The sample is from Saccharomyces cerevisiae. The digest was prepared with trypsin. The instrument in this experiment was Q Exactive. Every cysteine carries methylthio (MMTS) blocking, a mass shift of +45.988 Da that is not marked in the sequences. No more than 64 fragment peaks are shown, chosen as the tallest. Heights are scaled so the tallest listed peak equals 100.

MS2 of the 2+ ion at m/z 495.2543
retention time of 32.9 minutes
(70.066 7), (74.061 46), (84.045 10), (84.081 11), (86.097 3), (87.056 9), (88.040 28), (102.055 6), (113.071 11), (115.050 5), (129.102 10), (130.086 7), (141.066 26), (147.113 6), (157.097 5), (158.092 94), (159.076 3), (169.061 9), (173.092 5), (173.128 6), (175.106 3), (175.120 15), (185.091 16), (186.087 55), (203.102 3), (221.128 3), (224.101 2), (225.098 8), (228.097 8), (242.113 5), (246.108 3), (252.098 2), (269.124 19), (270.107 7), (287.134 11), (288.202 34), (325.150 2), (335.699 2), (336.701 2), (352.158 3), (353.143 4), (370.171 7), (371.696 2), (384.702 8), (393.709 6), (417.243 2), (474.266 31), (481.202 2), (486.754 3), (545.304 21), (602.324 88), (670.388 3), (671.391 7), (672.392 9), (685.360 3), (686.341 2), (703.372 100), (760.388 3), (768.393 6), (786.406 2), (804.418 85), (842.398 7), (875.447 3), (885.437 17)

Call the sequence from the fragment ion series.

The 2+ precursor at m/z 495.2543 corresponds to a neutral mass of 988.494 Da.

y series (read from the C-terminus; start 19.018, water plus a proton):
y1 175.120: +156.102 = R
y2 288.202: +113.082 = L/I
y3 417.243: +129.041 = E
y4 474.266: +57.023 = G
y5 545.304: +71.038 = A
y6 602.324: +57.020 = G
y7 703.372: +101.048 = T
y8 804.418: +101.046 = T
Delta (MH+ - last y): 185.08 = perhaps A + N, or G + Q (order unknown)

Reading from the N-terminal end, the b series starts at a proton (1.007):
b2 186.087: +185.080 = perhaps A + N, or G + Q (order unknown)
b3 287.134: +101.047 = T

These singly charged ions give only part of the sequence: <gap 185.080>TTGAGELR. Each L may be isoleucine.

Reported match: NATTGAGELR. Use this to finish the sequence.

185.080 = NA (calculated 185.080)
The whole peptide comes to 988.494 Da, against 988.494 measured.

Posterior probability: 0.99
Assigned peaks: 74.061 imm(T), 84.045 imm(E-H2O), 86.097 imm(L/I), 87.056 a1+, 102.055 imm(E), 141.066 int TG-H2O, 158.092 a2+, 159.076 int TG, 169.061 b2-NH3+, 173.092 int AT, 175.106 int TT-CO, 175.120 y1+, 185.091 int TT-H2O, 186.087 b2+, 203.102 int TT, 269.124 b3-H2O+, 270.107 b3-NH3+, 287.134 b3+, 288.202 y2+, 370.171 b4-H2O+, 393.709 y8-H2O++, 417.243 y3+, 474.266 y4+, 545.304 y5+, 602.324 y6+, 685.360 y7-H2O+, 686.341 y7-NH3+, 703.372 y7+, 786.406 y8-H2O+, 804.418 y8+